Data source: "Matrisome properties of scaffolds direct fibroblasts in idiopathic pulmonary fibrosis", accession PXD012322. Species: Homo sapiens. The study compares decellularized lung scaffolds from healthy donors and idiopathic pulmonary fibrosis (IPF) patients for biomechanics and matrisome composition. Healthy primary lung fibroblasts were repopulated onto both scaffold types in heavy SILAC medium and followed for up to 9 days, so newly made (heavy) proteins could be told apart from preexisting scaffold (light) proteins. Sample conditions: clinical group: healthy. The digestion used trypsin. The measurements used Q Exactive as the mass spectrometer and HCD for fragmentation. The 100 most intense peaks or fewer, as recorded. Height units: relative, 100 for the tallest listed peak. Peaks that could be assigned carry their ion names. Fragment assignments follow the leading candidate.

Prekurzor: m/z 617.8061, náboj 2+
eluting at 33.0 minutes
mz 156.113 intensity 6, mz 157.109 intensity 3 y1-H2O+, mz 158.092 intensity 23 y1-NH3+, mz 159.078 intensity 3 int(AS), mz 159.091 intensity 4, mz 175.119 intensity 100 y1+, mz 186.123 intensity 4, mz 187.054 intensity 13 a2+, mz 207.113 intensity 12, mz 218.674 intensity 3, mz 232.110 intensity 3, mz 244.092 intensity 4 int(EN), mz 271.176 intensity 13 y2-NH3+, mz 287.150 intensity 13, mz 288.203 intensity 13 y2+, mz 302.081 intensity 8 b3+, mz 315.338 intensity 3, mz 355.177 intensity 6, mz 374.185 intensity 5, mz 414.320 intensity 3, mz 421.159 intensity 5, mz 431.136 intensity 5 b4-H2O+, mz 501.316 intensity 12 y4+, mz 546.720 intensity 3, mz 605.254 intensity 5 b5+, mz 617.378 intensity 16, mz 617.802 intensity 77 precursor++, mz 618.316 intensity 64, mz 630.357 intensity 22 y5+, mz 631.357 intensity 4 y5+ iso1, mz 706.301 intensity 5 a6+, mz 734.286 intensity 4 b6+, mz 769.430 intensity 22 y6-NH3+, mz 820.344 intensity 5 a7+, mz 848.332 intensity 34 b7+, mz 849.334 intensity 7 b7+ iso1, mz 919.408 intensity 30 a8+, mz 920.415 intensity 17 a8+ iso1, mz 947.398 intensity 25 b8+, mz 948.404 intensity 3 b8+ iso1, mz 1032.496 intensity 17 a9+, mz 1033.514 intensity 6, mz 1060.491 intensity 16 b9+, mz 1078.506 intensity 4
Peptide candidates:
  C[+39.9949]ASFRENVLR	0.65
Observed mass: 1233.598 Da